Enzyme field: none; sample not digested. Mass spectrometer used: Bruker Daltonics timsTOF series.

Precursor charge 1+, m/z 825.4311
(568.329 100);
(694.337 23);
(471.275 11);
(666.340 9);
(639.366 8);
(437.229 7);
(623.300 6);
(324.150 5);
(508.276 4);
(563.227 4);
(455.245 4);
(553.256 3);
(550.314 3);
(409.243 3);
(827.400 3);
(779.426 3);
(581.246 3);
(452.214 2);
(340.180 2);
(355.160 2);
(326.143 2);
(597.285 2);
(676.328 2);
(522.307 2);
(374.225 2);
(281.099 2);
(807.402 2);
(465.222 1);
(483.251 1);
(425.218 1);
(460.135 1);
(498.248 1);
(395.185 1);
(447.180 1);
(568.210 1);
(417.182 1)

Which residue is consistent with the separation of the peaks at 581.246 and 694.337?
For a gap of 113.091, the match is leucine or isoleucine (L/I), with residue mass 113.084.

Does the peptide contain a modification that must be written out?
No reportable modification.

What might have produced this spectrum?
GEAPPELL
Probability: 0.99

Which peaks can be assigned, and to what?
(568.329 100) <y5>;
(694.337 23) <b7>;
(471.275 11) <y4>;
(666.340 9) <a7>;
(639.366 8) <y6>;
(437.229 7) <internal PPEL>;
(623.300 6) <?>;
(324.150 5) <internal PPE>;
(508.276 4) <?>;
(563.227 4) <b6-H2O>;
(455.245 4) <?>;
(553.256 3) <a6>;
(550.314 3) <y5-H2O>;
(409.243 3) <?>;
(827.400 3) <?>;
(779.426 3) <?>;
(581.246 3) <b6>;
(452.214 2) <b5>;
(340.180 2) <internal PEL>;
(355.160 2) <b4>;
(326.143 2) <?>;
(597.285 2) <?>;
(676.328 2) <b7-H2O>;
(522.307 2) <?>;
(374.225 2) <y3>;
(281.099 2) <?>;
(807.402 2) <precursor-H2O>;
(465.222 1) <?>;
(483.251 1) <?>;
(425.218 1) <?>;
(460.135 1) <?>;
(498.248 1) <?>;
(395.185 1) <internal EAPP>;
(447.180 1) <?>;
(568.210 1) <?>;
(417.182 1) <?>

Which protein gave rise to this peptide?
Tapasin (TAPBP, O15533), residues 307 to 314.

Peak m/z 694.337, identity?
The ion b7 gives the peak at m/z 694.337; it corresponds to the first 7 residues (GEAPPEL), charge 1+.

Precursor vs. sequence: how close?
The error is -5.0 ppm relative to the theoretical m/z of 825.4353.

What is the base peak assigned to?
The peak at m/z 568.329 is the ion y5, which here means the last 5 residues (PPELL), charge 1+.